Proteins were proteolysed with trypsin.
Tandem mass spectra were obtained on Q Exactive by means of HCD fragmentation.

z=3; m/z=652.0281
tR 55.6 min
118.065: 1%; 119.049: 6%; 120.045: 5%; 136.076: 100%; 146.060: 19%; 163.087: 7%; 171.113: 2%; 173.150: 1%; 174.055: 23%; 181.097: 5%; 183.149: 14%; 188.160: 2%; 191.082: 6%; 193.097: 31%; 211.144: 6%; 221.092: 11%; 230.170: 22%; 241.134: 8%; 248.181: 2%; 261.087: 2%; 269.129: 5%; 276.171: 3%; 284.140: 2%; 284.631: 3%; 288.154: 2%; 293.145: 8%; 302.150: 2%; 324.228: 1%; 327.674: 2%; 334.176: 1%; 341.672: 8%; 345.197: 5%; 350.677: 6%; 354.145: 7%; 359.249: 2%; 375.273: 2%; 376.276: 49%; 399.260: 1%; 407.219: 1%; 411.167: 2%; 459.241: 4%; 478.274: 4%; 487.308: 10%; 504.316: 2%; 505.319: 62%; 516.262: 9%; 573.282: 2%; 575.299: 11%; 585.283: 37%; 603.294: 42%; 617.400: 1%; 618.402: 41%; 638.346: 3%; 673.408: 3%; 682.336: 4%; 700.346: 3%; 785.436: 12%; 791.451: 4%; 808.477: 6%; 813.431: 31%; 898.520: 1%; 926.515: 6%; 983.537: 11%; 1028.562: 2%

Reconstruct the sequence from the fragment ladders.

A neutral mass of 1953.062 Da follows from the precursor at m/z 652.0281 with charge 3+.

Starting from water plus a proton (19.018), the y series reads from the C-terminus:
y1 376.276: +357.258 = K(+229.16)
y2 505.319: +129.043 = E
y3 618.402: +113.083 = L/I
y4 808.477: +190.075 = W(+3.99)
y6 1028.562: +220.085 = possibly G + Y (order not shown)
Subtract the last y ion from the whole peptide (MH+): 925.51 = residues not identified by this step

Start at 1.007 (a proton) and follow the b series from the N-terminus:
b1 345.197: +344.190 = D with the terminal +229.16
b2 459.241: +114.044 = N
b3 516.262: +57.021 = G
b4 603.294: +87.032 = S
b5 700.346: +97.052 = P
b6 813.431: +113.085 = L/I
b7 926.515: +113.084 = L/I
b8 983.537: +57.022 = G

Given the precursor mass, the b ion at 983.537 and the y ion at 808.477 break bonds that are 163.06 apart: Y

Peptide: [TMT6plex]-DNGSPILGYW[Trp->Kynurenin]LEK[TMT6plex] | calculated mass: 1953.061 Da. Telling L from I takes more than these masses.

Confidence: 0.90
Assignments: immonium Y = 136.076; internal LG = 171.113; internal PI-CO = 183.149; internal GY-CO = 193.097; internal PI = 211.144; internal GY = 221.092; cleaved tag = 230.170; internal PIL = 324.228; internal LGY = 334.176; b1+ = 345.197; internal YW[Trp->Kynurenin] = 354.145; y1-NH3+ = 359.249; y1+ = 376.276; internal GYW[Trp->Kynurenin] = 411.167; b2+ = 459.241; y2-H2O+ = 487.308; y2+ = 505.319; b3+ = 516.262; a4+ = 575.299; b4-H2O+ = 585.283; b4+ = 603.294; y3+ = 618.402; b5-H2O+ = 682.336; b5+ = 700.346; a6+ = 785.436; y4-NH3+ = 791.451; y4+ = 808.477; b6+ = 813.431; a7+ = 898.520; b7+ = 926.515; b8+ = 983.537; y6+ = 1028.562